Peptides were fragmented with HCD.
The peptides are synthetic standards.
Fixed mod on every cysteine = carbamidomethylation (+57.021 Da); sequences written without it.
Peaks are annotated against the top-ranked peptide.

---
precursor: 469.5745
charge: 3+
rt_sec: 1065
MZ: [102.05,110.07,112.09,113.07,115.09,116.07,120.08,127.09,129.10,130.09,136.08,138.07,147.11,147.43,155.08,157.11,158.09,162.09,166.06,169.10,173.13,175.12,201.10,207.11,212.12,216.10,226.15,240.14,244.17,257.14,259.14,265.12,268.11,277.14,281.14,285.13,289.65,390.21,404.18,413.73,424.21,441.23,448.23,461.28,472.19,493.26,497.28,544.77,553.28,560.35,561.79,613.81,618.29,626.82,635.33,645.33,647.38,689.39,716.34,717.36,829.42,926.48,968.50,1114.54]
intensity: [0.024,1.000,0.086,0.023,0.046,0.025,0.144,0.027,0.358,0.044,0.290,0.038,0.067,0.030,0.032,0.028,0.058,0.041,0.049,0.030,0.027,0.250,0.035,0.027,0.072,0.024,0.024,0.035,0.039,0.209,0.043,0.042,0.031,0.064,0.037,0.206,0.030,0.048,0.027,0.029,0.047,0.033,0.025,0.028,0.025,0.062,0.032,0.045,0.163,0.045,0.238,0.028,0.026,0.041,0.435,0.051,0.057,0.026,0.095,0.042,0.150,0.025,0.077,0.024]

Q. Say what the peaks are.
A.
y1 +R	175.12
y3 +NT	390.21
y4 +Y	553.28
y4²⁺	277.14
y5 +Y	716.34
y6 +L	829.42
y7²⁺ +R	493.26
y8²⁺ +H	561.79
y9²⁺ +F	635.33
b2 +HF	285.13
b4²⁺ +HR	289.65
y1-H2O	157.11
y1-NH3	158.09
y2-NH3	259.14
y7-NH3	968.50
y9-NH3²⁺	626.82
b3-H2O	404.18
b4-NH3²⁺	281.14
b8-NH3	1114.54
a2	257.14
int(NT)	216.10
int(FHR)	441.23
immonium H	110.07
immonium R-NH3	112.09
immonium F	120.08
immonium Y	136.08

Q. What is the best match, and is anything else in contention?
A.
- HFHRLYYNTR | confident